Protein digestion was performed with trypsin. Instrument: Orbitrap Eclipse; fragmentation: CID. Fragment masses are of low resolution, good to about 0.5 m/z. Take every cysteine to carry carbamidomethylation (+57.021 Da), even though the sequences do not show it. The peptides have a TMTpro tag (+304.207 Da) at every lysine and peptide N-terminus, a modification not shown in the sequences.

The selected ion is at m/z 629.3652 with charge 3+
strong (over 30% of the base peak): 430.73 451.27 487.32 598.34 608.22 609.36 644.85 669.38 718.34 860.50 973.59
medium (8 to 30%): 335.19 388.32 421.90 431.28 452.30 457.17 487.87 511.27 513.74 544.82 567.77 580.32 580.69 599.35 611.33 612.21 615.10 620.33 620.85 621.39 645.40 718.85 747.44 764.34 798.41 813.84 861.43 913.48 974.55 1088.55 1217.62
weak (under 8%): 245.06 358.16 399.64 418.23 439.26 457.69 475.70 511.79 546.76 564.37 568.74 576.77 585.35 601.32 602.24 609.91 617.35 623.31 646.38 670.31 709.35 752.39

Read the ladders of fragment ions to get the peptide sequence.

Precursor m/z 629.3652, charge 3+, neutral mass 1885.074 Da.

y series | from C-terminus | start H2O + H+ (19.018):
y1 451.27: +432.25 = K(+304.21)
y2 598.34: +147.07 = a gap consistent with F, or M(+15.99)
y3 669.38: +71.04 = A
y4 798.41: +129.03 = E
y5 913.48: +115.07 = D
Delta (MH+ - last y): 972.60 = a gap, not read here

b series read N-terminus first; origin at a proton (1.007):
b1 418.23: +417.22 = L/I with the terminal +304.21
b? 747.44: +329.21 = a gap, not read here
b? 860.50: +113.06 = L/I
b? 973.59: +113.09 = L/I
b? 1088.55: +114.96 = D
b? 1217.62: +129.07 = E
Last b ion to whole peptide (MH+, less water): 650.45 = a gap, not read here

So far the sequence reads L[329.21 Da]LLDEA[147.07 Da]K, with masses in place of the unread parts. L = Leu or Ile.

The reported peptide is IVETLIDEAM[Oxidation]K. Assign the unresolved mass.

329.21 Da is VET, whose residues add up to 329.159.
147.07 Da is M[Oxidation], whose residues add up to 147.035.
Total: 1885.073 Da calculated, 1885.074 Da from the precursor.

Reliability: high
Peak identities: [(335.19, "y(3) 2+"), (399.64, "y(4) 2+"), (418.23, "b(1)"), (421.90, "b(5)-H2O 2+"), (430.73, "b(5) 2+"), (451.27, "y(1)"), (452.30, "y(1) M+1"), (457.17, "y(5) 2+"), (487.32, "b(6) 2+"), (513.74, "y(6) 2+"), (544.82, "b(7) 2+"), (580.32, "y(2)-H2O"), (598.34, "y(2)"), (599.35, "y(2) M+1"), (620.85, "y(8) 2+"), (623.31, "precursor-H2O 3+"), (644.85, "b(9) 2+"), (669.38, "y(3)"), (670.31, "y(3) M+1"), (709.35, "b(10)-H2O 2+"), (718.34, "b(10) 2+"), (747.44, "b(4)"), (798.41, "y(4)"), (860.50, "b(5)"), (861.43, "b(5) M+1"), (913.48, "y(5)"), (973.59, "b(6)"), (974.55, "b(6) M+1"), (1088.55, "b(7)"), (1217.62, "b(8)")]